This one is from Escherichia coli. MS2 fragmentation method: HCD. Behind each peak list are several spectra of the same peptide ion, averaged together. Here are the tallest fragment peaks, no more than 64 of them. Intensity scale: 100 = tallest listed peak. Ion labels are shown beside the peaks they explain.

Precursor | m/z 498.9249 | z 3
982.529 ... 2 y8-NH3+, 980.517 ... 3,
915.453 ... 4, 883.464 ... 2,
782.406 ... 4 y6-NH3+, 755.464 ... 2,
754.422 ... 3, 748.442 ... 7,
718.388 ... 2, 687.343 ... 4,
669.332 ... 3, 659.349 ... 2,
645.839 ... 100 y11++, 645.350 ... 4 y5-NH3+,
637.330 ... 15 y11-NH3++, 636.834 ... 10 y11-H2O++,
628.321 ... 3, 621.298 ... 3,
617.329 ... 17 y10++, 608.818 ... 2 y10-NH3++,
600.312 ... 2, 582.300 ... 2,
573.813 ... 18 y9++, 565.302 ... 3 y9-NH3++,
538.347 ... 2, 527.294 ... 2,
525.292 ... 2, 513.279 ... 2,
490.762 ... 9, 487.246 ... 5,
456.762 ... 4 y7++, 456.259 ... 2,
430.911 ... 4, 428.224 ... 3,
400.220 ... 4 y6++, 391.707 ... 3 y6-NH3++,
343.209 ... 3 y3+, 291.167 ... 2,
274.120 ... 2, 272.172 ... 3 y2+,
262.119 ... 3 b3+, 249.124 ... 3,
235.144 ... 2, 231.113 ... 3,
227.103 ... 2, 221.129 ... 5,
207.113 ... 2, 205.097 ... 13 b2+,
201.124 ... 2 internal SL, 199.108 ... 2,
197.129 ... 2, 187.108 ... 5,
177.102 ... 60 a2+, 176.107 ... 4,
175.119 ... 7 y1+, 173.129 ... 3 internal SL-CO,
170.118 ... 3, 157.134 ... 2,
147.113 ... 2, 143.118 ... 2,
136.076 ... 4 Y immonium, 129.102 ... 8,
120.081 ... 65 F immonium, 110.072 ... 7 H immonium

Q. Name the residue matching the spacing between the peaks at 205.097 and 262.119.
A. Here the gap is 57.022, a match for glycine (G) with its residue mass of 57.021.

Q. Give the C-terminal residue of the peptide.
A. R, that is, arginine.

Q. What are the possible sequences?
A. GFGSFSLHYRAPR, very high, 99%

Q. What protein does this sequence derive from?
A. Integration host factor subunit beta (ihfB, P0A6Y1), residues 47 to 59.

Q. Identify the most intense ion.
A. m/z 645.839 is assigned as y11++, that is, the last 11 residues (GSFSLHYRAPR), charge 2+.

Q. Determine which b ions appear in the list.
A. b2 and b3.